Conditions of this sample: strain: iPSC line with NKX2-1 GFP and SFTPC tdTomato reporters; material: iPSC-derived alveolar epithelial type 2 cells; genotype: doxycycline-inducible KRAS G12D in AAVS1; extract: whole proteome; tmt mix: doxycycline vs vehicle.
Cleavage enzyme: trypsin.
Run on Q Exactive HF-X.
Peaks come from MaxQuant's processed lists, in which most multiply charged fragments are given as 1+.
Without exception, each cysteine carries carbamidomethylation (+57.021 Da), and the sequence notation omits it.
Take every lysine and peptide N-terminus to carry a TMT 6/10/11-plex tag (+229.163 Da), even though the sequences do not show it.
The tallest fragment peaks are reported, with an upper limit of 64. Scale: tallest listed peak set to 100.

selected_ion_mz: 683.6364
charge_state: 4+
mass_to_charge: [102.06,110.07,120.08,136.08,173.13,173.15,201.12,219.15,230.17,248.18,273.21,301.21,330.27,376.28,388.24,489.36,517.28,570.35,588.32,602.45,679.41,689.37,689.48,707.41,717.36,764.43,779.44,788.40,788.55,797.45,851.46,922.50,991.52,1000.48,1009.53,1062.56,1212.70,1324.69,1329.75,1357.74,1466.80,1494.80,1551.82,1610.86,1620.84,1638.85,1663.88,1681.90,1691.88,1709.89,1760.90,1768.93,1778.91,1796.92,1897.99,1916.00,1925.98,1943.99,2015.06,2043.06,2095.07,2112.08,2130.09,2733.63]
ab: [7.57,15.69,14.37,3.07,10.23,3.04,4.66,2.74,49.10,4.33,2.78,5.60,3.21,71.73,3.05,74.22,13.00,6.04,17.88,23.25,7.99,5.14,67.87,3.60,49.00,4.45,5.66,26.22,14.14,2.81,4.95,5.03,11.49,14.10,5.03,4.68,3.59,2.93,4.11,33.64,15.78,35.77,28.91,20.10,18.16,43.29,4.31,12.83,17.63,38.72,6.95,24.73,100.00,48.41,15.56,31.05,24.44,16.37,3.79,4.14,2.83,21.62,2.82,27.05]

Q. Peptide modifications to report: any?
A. Negative.

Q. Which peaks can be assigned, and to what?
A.
376.28 y1 +K
489.36 y2 +L
602.45 y3 +L
689.48 y4 +S
788.55 y5 +V
301.21 b1 +A
388.24 b2 +S
517.28 b3 +E
588.32 b4 +A
717.36 b5 +E
788.40 b6 +A
1000.48 b8 +PD
1357.74 b9 +K
1494.80 b10 +H
1551.82 b11 +G
1638.85 b12 +S
1709.89 b13 +A
1796.92 b14 +S
1943.99 b15 +F
2043.06 b16 +V
2130.09 b17 +S
1620.84 b12-H2O
1691.88 b13-H2O
1778.91 b14-H2O
1925.98 b15-H2O
2112.08 b17-H2O
273.21 a1
689.37 a5
1329.75 a9
1466.80 a10
1610.86 a12
1681.90 a13
1768.93 a14
1916.00 a15
2015.06 a16
173.13 internal-SL-CO
201.12 internal-SL
570.35 internal-PDK
707.41 internal-PDKH
764.43 internal-PDKHG
851.46 internal-PDKHGS
102.06 Imm-E
110.07 Imm-H
120.08 Imm-F
230.17 whole tag

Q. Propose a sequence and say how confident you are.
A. ASEAEAPDKHGSASFVSLLK - 99%

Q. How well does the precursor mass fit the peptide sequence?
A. Theoretical m/z = 683.6363, thus error = +0.2 ppm.